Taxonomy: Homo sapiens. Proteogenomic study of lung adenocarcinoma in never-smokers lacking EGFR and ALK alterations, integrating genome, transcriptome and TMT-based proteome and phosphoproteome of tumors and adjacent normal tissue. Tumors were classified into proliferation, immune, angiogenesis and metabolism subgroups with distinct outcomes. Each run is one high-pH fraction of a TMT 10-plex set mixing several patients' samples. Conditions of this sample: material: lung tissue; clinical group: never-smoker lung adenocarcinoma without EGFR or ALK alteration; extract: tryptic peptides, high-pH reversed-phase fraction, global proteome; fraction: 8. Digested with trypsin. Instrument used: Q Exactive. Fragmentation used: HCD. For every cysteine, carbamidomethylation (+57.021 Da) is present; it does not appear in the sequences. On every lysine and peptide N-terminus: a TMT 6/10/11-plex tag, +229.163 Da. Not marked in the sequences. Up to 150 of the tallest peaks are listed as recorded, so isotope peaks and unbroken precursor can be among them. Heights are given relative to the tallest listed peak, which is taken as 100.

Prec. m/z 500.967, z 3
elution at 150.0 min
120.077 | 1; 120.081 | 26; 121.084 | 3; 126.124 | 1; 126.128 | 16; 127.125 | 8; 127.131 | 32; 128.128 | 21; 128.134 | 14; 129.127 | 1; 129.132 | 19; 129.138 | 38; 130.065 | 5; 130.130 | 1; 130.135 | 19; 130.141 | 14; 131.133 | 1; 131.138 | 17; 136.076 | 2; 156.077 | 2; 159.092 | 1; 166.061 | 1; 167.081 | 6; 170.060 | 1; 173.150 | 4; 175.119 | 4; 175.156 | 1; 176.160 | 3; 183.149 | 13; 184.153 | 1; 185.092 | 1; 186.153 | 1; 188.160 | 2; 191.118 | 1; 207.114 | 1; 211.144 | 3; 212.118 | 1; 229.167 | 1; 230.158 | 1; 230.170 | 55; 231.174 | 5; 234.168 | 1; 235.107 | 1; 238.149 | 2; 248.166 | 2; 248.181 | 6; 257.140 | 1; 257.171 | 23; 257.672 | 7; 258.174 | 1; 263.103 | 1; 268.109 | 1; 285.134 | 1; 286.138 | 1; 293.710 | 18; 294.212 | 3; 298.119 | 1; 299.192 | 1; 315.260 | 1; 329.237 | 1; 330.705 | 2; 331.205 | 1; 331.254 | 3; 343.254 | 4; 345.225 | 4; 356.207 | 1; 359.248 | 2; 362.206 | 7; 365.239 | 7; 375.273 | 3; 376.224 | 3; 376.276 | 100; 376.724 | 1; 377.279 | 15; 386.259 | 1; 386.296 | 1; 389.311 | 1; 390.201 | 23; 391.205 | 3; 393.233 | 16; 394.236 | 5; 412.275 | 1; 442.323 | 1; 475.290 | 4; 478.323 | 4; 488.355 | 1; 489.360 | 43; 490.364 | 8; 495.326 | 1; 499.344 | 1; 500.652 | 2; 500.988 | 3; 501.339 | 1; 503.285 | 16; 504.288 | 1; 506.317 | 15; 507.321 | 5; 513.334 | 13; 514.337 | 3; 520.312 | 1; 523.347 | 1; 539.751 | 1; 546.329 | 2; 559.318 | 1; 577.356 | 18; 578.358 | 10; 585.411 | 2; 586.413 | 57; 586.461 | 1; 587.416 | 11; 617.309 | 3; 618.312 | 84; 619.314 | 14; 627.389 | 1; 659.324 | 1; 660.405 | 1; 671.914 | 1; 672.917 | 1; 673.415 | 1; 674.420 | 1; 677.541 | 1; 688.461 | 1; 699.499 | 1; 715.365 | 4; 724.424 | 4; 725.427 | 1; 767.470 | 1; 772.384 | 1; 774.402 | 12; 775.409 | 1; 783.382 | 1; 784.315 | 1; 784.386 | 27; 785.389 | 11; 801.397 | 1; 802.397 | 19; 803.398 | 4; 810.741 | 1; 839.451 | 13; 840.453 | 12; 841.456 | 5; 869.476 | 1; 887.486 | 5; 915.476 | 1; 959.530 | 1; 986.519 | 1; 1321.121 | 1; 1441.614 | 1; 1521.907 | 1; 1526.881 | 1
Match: CLDPSLPLK
How sure: firm
Modified residues: only the fixed ones | Elemental formula: C62[13C]8H119N13[15N]2O18S | Monoisotopic mass: 1499.8787 Da | Matched intensity: 71% | Bond coverage: 8 of 8 | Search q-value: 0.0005 | Protein match: Complement component C1q receptor (CD93, Q9NPY3) | Position in protein: 104-112 | Order taken from the database: none
Peak identities: 376.28 [y(1)]; 618.31 [b(3)]; 586.41 [y(3)]; 230.17 [intact tag]; 489.36 [y(2)]; 129.14 [tag reporter]; 127.13 [tag reporter]; 784.39 [b(5)-H2O]; 390.20 [b(1)]; 128.13 [tag reporter]; 802.40 [b(5)]; 130.14 [tag reporter]; 129.13 [tag reporter]; 293.71 [y(3) 2+]; 131.14 [tag reporter]; 126.13 [tag reporter]; 503.29 [b(2)]; 377.28 [y(1) 13C]; 128.13 [tag reporter]; 619.31 [b(3) 13C]; 130.14 [tag reporter]; 183.15 [int(LP-CO)]; 774.40 [a(5)]; 785.39 [b(5)-H2O 13C]; 587.42 [y(3) 13C]; 490.36 [y(2) 13C]; 127.13 [tag reporter]; 362.21 [a(1)]; 167.08 [int(PS-H2O)]; 231.17 [intact tag 13C]; 887.49 [a(6)]; 715.37 [b(4)]; 475.29 [a(2)]; 803.40 [b(5) 13C]; 294.21 [y(3) 2+ 13C]; 391.21 [b(1) 13C]; 211.14 [int(LP)]; 359.25 [y(1)-NH3]; 185.09 [int(PS)]; 129.13 [tag reporter]; 504.29 [b(2) 13C]; 130.13 [tag reporter]; 775.41 [a(5) 13C]; 915.48 [b(6)]; 699.50 [y(4)]; 131.13 [tag reporter]; 184.15 [int(LP-CO) 13C]; 126.12 [tag reporter]